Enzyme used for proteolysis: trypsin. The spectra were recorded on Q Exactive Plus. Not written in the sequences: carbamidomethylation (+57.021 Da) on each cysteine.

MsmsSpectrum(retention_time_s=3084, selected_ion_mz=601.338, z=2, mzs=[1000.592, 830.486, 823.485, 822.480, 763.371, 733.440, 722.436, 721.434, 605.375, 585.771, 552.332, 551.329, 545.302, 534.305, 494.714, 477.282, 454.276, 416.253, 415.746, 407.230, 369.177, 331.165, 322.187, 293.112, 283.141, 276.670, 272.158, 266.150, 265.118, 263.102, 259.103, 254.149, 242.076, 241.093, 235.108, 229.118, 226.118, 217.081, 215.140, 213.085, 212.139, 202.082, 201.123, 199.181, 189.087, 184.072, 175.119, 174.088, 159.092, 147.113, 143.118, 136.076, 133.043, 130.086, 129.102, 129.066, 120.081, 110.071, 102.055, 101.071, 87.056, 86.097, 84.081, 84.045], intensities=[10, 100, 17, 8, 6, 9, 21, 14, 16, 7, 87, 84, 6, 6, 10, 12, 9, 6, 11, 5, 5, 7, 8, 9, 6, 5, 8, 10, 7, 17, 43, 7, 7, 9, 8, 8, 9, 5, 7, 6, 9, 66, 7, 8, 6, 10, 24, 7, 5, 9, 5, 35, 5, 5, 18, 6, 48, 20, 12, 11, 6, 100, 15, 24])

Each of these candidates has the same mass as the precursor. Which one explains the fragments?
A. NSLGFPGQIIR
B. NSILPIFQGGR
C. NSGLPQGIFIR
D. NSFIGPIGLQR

NSGLPQGIFIR, listed as C. Tally of matched b and y ions: 5 for A, 3 for B, 8 for C and 3 for D.

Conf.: secure
Peak annotations: 84.045 immonium Q-NH3, 86.097 immonium L/I, 87.056 a1, 101.071 immonium Q, 120.081 immonium F, 174.088 a2, 175.119 y1, 184.072 b2-H2O, 202.082 b2, 226.118 PQ internal, 241.093 b3-H2O, 242.076 b3-NH3, 259.103 b3, 283.141 PQG internal, 407.230 y7-NH3++, 415.746 y7++, 605.375 y5, 733.440 y6, 830.486 y7, 1000.592 y9